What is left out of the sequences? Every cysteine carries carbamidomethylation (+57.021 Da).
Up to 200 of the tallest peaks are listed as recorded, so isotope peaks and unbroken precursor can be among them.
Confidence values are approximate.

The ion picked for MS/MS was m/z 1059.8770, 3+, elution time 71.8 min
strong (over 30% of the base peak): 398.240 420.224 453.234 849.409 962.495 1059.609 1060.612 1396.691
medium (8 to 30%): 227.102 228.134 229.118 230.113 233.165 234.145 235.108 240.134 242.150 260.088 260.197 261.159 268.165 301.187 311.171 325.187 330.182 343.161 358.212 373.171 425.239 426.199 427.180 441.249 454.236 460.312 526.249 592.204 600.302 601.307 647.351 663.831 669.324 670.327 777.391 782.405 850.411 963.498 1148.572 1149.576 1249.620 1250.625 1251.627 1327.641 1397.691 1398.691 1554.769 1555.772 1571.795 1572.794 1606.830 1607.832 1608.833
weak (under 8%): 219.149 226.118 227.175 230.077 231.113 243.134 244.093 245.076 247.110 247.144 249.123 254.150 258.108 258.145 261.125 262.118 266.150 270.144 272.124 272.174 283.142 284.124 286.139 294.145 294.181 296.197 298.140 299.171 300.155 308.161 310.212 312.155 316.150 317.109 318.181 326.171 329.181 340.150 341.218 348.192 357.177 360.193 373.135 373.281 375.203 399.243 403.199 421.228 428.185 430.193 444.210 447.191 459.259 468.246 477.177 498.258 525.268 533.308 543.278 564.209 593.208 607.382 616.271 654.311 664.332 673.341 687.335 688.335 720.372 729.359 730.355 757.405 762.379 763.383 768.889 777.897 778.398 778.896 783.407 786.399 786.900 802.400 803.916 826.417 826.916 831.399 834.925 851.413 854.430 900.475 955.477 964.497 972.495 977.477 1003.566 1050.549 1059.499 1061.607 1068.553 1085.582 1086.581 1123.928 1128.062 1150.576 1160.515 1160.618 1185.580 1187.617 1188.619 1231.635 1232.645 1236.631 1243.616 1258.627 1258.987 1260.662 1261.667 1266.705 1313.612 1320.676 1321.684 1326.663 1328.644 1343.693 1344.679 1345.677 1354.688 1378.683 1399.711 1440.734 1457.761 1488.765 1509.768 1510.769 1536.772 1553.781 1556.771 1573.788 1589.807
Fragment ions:
  849.409 y7
  420.224 y3
  1396.691 y11
  962.495 y8
  1249.620 y10
  1397.691 y11 13C
  1148.572 y9
  1607.832 y13 13C
  1250.625 y10 13C
  850.411 y7 13C
  963.498 y8 13C
  1149.576 y9 13C
  234.145 y2
  233.165 internal IF-CO
  1606.830 y13
  228.134 internal LN
  647.351 y5
  1554.769 b15-NH3
  1398.691 y11 13C2
  427.180 b4-NH3
  358.212 internal PIF
  1251.627 y10 13C2
  260.088 internal SGD
  426.199 b4-H2O
  311.171 b3-H2O
  1608.833 y13 13C2
  230.113 b2
  1327.641 b13-NH3
  325.187 internal LNP
  301.187 a3
  1555.772 b15-NH3 13C
  782.405 b7-H2O
  240.134 internal EK-H2O
  229.118 internal VE
  1572.794 b15 13C
  261.159 internal IF
  663.831 b13-H2O²⁺
  373.171 internal LSGD
  343.161 internal DLN
  777.391 b15-H2O²⁺
  526.249 b5-NH3
  1571.795 b15
  762.379 y6
  298.140 internal TVD-H2O
  525.268 b5-H2O
  834.925 b16²⁺
  430.193 internal LSDN
  329.181 b3
  459.259 internal PIFT
  1068.553 b10-NH3
  1328.644 b13-NH3 13C
  249.123 internal FT
  1573.788 b15 13C2
  312.155 b3-NH3
  421.228 y3 13C
  777.897 b15-H2O²⁺ 13C
  1509.768 y12
  854.430 b8-NH3
  826.916 b16-NH3²⁺ 13C
  654.311 b6-H2O
  286.139 internal GDL
  1326.663 b13-H2O
  955.477 b9-NH3
  851.413 y7 13C2
  763.383 y6 13C
  1556.771 b15-NH3 13C2
  803.916 y13²⁺
  786.399 b15²⁺
  783.407 b7-H2O 13C
  543.278 b5
  316.150 internal TVD
  826.417 b16-NH3²⁺
  444.210 b4
  231.113 internal FT-H2O
  972.495 b9
  258.145 internal EK
  317.109 internal SDN
  1150.576 y9 13C2
  230.077 internal DN
  1378.683 y11-H2O
  964.497 y8 13C2
  1085.582 b10
  533.308 y4
  778.398 b15-H2O²⁺ 13C2
  1553.781 b15-H2O
  428.185 b4-NH3 13C
  778.896 b15-H2O²⁺ 13C3
  1086.581 b10 13C
  786.900 b15²⁺ 13C
  720.372 b14-H2O²⁺
  664.332 b13-H2O²⁺ 13C
  1589.807 y13-NH3
  831.399 y7-H2O
  403.199 y3-NH3
  1510.769 y12 13C
Peptide call: QTVDVEKATLSGDLNPIFTWLSDNIWSK (confidence 99%)
Modifications: none
Error: +1.9 ppm
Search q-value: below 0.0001

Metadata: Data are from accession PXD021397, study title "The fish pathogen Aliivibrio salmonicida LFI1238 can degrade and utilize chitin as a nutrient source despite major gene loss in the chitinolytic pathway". Biological source: Aliivibrio salmonicida LFI1238. Recorded for this sample: strain: LFI1238; medium: minimal medium with 1% beta-chitin as sole carbon source; time: mid-exponential phase. For digestion, trypsin was used. Spectra from Q Exactive, fragmentation method HCD.